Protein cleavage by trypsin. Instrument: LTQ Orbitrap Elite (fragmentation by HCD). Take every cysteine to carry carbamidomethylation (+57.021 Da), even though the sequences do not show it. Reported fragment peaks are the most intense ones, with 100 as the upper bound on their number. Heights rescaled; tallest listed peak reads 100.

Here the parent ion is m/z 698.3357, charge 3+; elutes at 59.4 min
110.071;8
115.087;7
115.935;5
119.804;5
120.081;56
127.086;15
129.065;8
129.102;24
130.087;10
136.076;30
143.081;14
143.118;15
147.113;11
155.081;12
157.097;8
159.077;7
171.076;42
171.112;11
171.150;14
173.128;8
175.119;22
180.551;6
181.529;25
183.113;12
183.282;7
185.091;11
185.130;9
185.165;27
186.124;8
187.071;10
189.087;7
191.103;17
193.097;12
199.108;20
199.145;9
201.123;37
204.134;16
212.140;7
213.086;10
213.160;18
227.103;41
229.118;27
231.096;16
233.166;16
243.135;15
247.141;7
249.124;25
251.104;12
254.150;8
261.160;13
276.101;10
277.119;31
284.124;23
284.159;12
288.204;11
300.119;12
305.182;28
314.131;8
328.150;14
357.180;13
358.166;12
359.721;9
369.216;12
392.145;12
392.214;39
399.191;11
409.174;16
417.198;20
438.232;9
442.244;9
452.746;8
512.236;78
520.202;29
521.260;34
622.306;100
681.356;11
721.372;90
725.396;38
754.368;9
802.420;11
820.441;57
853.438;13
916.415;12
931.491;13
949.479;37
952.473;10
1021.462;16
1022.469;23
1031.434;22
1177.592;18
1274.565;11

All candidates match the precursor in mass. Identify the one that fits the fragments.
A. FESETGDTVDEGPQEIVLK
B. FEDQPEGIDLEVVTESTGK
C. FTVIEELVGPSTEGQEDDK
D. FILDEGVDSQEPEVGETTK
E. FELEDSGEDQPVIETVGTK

FEDQPEGIDLEVVTESTGK, choice B. Ion types: b and y; matched: 2 for A, 15 for B, 3 for C, 2 for D and 3 for E.

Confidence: almost certain
What each peak is: 120.081: imm(F), 129.102: y1-H2O, 130.087: y1-NH3, 147.113: y1, 186.124: y2-H2O, 204.134: y2, 249.124: a2, 277.119: b2, 284.124: int(PEG), 305.182: y3, 392.145: b3, 392.214: y4, 417.198: int(VTES), 512.236: int(PEGID), 520.202: b4, 521.260: y5, 622.306: y6, 721.372: y7, 802.420: y8-H2O, 820.441: y8, 916.415: b8, 949.479: y9, 1031.434: b9, 1177.592: y11